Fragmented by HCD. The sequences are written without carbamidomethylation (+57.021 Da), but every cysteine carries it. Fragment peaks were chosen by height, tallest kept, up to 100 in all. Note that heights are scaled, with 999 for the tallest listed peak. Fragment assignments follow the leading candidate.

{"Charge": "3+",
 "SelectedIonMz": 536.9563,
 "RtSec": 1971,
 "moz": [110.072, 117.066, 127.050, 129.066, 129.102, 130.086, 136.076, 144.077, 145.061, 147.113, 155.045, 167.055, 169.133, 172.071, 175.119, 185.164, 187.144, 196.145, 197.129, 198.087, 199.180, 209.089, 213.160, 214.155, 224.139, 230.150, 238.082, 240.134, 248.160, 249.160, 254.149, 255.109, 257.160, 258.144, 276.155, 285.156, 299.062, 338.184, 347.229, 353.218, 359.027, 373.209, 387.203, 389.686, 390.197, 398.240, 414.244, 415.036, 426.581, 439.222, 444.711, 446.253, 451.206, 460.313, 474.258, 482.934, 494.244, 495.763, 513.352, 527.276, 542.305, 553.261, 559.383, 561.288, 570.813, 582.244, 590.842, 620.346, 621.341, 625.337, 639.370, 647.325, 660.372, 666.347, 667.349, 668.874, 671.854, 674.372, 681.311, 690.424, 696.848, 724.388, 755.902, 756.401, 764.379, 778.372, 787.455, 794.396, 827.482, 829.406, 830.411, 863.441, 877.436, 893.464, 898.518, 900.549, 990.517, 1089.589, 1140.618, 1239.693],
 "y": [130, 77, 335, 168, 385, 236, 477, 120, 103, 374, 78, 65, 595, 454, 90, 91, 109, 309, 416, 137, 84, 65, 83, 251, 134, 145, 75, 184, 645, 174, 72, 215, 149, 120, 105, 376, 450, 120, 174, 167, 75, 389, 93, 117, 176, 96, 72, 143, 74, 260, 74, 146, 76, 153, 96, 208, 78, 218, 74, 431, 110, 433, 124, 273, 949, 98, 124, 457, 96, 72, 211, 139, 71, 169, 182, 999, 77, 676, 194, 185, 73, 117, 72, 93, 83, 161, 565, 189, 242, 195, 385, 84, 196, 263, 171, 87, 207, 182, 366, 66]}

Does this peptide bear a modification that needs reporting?
No reportable modification.

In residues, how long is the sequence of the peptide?
16 amino acid residues.

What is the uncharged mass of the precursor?
Subtract 1.00728 from the m/z and multiply the result by 3: 1607.847 Da.

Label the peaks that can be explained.
y1 +K	147.113
y2 +T	248.160
y3 +V	347.229
y4 +L	460.313
y5 +V	559.383
y6 +M	690.424
y7 +H	827.482
y7++	414.244
y8 +A	898.518
y10++ +GQ	542.305
y11 +G	1140.618
y11++	570.813
y12 +V	1239.693
y12++	620.346
y13++ +P	668.874
y13+++	446.253
b2 +GS	145.061
y1-H2O	129.102
y1-NH3	130.086
y2-H2O	230.150
y14-NH3++	724.388
b2-H2O	127.050
b3-H2O	255.109
a2	117.066
int(PVG)	254.149
Imm-H	110.072

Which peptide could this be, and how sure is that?
GSQPVGGQAHMVLVTK
Probability correct: 0.99